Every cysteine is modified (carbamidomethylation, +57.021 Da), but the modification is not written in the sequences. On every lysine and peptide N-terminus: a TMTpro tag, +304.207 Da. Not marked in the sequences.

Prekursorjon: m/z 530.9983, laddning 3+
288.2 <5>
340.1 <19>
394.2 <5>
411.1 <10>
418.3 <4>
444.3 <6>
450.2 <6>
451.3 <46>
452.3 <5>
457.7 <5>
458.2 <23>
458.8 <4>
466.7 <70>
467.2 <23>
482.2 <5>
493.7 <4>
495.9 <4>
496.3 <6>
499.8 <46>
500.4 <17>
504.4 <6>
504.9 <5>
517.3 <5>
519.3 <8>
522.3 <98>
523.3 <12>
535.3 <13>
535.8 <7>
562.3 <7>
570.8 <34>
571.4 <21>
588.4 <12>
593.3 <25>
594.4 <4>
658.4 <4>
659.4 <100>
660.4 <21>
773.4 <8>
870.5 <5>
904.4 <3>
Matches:
#1 LVAAPNQAAK | 99%
PTMs: only the fixed ones
Calculated mass: 1589.9750 Da
Precursor mass error: -1.2 ppm
Explained intensity: 74%
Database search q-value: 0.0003
Protein match: Phosphoribosylformylglycinamidine synthase subunit PurL (purL, A0A291QBA2)
Protein positions: 423-432
Annotation: {"659.4": "b4", "522.3": "y2", "466.7": "y6(2+)", "451.3": "y1", "499.8": "b7(2+)", "570.8": "b9(2+)", "593.3": "y3", "458.2": "y6-17(2+) or y6-18(2+)", "660.4": "b4+i", "535.3": "b8(2+)", "523.3": "y2+i", "588.4": "b3", "504.4": "y2-18", "452.3": "y1+i", "517.3": "b2", "870.5": "b6", "594.4": "y3+i"}

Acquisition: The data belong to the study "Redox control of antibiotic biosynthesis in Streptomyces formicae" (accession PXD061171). organism=Streptomyces formicae. The sample: material: whole-cell biomass; medium: SFM agar; time: 5 days growth. Proteolysis was carried out with trypsin. Setup: Orbitrap Eclipse, CID. Fragment m/z values are accurate only to about 0.5.